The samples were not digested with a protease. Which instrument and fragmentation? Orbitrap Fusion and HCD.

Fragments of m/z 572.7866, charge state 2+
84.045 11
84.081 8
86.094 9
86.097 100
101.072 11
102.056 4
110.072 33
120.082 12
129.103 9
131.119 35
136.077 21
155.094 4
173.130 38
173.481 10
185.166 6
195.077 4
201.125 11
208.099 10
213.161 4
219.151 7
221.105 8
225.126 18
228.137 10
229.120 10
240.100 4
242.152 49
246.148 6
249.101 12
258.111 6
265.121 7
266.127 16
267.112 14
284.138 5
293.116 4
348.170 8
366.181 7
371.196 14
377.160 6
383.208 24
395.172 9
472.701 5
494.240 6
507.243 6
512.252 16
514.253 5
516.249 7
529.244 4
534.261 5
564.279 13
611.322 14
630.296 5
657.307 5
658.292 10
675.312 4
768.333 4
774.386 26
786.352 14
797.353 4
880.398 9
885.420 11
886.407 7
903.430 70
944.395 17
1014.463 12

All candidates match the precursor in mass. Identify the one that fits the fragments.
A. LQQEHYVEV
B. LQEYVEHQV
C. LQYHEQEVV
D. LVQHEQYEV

LQEYVEHQV, labeled B. b and y ions matched: 4 for A, 11 for B, 4 for C and 3 for D.

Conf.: 0.99
Annotated peaks: 84.045 = immonium E-H2O | 86.097 = immonium L/I | 101.072 = immonium Q | 102.056 = immonium E | 110.072 = immonium H | 136.077 = immonium Y | 225.126 = b2-NH3 | 228.137 = y2-H2O | 229.120 = y2-NH3 | 240.100 = internal QE-H2O | 242.152 = b2 | 246.148 = y2 | 249.101 = internal EH-H2O | 258.111 = internal QE | 265.121 = internal EY-CO | 266.127 = internal HQ | 267.112 = internal EH | 293.116 = internal EY | 366.181 = y3-NH3 | 371.196 = b3 | 377.160 = internal EHQ-H2O | 383.208 = y3 | 395.172 = internal EHQ | 494.240 = y4-H2O | 507.243 = y8-H2O++ | 512.252 = y4 | 514.253 = b8++ | 516.249 = y8++ | 529.244 = internal YVEH | 534.261 = b4 | 564.279 = precursor-NH3++ | 611.322 = y5 | 774.386 = y6 | 885.420 = y7-H2O | 886.407 = y7-NH3 | 903.430 = y7 | 1014.463 = y8-NH3